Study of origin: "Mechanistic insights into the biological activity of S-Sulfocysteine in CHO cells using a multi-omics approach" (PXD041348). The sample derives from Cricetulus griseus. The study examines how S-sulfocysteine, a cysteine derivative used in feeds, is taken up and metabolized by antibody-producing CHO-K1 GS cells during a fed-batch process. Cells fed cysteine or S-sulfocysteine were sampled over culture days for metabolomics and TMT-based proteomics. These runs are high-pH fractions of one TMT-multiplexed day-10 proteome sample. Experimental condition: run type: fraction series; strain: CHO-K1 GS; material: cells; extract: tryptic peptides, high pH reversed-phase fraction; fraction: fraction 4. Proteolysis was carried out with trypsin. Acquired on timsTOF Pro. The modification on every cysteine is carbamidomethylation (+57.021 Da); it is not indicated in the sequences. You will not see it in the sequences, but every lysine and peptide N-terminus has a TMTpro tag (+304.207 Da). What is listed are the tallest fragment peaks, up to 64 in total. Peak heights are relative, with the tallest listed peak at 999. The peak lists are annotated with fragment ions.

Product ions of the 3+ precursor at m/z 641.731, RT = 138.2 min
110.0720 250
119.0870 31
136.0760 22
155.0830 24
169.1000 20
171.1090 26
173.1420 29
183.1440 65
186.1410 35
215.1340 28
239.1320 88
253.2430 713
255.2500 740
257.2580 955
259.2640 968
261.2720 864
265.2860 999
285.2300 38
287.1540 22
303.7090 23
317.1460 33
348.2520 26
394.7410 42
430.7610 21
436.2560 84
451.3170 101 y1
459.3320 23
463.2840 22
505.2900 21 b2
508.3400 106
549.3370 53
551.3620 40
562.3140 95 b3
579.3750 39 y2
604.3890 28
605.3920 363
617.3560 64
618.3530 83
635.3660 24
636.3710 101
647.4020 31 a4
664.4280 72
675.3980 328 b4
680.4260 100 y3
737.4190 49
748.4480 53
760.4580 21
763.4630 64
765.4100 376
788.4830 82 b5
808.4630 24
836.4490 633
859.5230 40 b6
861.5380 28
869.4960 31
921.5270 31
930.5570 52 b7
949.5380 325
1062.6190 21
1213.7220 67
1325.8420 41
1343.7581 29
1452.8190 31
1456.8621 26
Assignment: EAGLLAAVTLTQK
Estimated probability: 90%
Formula: C74[13C]14H153N17[15N]4O25; Share of listed intensity explained: 9%; Cleavages seen: 9 of 12; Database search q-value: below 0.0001; Precursor neutral mass: 1922.171 Da; Stretches of unproven order: E1-A2, V8-L10